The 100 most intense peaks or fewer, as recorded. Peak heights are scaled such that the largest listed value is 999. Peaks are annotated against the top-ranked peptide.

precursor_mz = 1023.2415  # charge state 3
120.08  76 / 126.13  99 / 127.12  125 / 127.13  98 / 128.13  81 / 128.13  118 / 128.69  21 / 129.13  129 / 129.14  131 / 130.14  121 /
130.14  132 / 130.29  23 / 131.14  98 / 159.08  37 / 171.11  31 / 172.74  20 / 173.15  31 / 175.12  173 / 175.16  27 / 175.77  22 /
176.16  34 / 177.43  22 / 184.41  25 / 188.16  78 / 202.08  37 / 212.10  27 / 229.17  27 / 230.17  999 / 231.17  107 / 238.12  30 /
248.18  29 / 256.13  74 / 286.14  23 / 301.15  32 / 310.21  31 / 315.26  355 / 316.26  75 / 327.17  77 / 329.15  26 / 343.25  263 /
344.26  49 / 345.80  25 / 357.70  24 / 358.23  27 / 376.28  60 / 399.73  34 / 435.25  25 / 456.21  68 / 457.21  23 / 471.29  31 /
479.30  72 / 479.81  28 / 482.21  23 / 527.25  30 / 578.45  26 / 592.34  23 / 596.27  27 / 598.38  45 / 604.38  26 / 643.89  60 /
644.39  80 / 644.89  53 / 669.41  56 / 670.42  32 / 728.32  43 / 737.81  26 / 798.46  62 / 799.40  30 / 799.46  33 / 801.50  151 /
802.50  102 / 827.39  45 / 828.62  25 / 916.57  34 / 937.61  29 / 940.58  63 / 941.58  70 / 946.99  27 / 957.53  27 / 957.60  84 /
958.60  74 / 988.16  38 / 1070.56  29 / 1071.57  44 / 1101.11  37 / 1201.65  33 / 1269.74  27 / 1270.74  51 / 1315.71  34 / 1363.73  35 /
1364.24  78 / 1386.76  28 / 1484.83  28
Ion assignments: F immonium (120.08), reporter (126.13), reporter (127.12), reporter (127.13), reporter (128.13), reporter (128.13), reporter (129.13), reporter (129.14), reporter (130.14), reporter (130.14), reporter (131.14), y1 (175.12), cleaved tag (230.17), cleaved tag+i (231.17), int. PTG-18 (238.12), int. PTG (256.13), int. VGE (286.14), int. SNV (301.15), int. PIV (310.21), a1 (315.26), a1+i (316.26), int. PTGA (327.17), int. GAEA (329.15), b1 (343.25), b1+i (344.26), int. PTGAE (456.21), int. PTGAE+i (457.21), y8^2 (479.30), y8^2+i (479.81), int. PTGAEA (527.25), b4 (598.38), y11^2 (643.89), y11^2+i (644.39), y11^2+2i (644.89), b5 (669.41), b5+i (670.42), b6 (798.46), b6+i (799.46), y7 (801.50), y7+i (802.50), y8-17 (940.58), y8-17+i (941.58), y8 (957.60), y8+i (958.60), b9 (1070.56), y11-17 (1269.74), b24-17^2 (1315.71)
Top hit: [TMT6plex]-IPTGAEASNVLVGEVDTLDRPIVAFVR
Posterior probability: 90%
PTMs: a TMT 6/10/11-plex tag on the N-terminus | Calculated monoisotopic mass: 3066.6916 Da | Error: +3.6 ppm | Cleavages seen: 9 of 26 | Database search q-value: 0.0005 | Species: Mus musculus | Precursor neutral mass: 3066.703 Da | Order not shown by the fragments: P2-G4, A7-N9, V10-D16, T17-D19, P21-V26

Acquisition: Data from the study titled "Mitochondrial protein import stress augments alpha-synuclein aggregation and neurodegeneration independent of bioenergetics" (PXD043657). Sample from Mus musculus. The sample: material: spinal cord, Triton X-100 insoluble fraction; extract: 0.5% Triton X-100 insoluble fraction. The enzyme used for digestion was trypsin. The instrument was Orbitrap Fusion Lumos.